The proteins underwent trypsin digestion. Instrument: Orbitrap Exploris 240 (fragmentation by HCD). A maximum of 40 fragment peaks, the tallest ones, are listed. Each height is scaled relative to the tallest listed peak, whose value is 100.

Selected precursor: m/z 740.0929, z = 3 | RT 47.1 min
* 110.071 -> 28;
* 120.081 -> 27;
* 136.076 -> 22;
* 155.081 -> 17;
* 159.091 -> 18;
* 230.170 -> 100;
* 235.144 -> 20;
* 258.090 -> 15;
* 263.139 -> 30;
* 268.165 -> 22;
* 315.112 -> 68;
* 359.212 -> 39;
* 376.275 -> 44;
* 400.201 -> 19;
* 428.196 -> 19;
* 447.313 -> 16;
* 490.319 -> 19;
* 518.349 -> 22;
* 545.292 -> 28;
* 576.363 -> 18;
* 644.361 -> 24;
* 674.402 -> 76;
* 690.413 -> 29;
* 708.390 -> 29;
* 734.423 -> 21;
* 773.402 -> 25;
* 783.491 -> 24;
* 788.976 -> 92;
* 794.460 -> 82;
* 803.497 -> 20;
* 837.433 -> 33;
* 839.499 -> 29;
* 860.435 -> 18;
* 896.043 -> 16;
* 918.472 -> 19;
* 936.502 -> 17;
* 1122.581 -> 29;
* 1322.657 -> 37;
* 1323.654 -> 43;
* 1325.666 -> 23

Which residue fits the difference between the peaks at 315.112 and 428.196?
A residue mass of 113.084, that of leucine or isoleucine (L/I), matches the observed gap of 113.084.

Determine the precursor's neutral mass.
In daltons, 2217.257, from (m/z − 1.00728) × 3.

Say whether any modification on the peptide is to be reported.
Yes, as follows: carbamidomethylation on C1, a TMT 6/10/11-plex tag on K11 and a TMT 6/10/11-plex tag on K16.

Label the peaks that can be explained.
136.076 (imm Y), 230.170 (whole tag), 258.090 (b2), 268.165 (internal PGL), 315.112 (b3), 376.275 (y1), 400.201 (a4), 428.196 (b4), 576.363 (y6++), 734.423 (p-NH3+++), 783.491 (internal PSQIK[TMT6plex]), 788.976 (y10++), 794.460 (y5), 839.499 (y11++), 896.043 (y12++)

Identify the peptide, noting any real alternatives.
C[Carbamidomethyl]PGLLTPSQIK[TMT6plex]PGTYK[TMT6plex] (0.99)

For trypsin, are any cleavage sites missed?
None.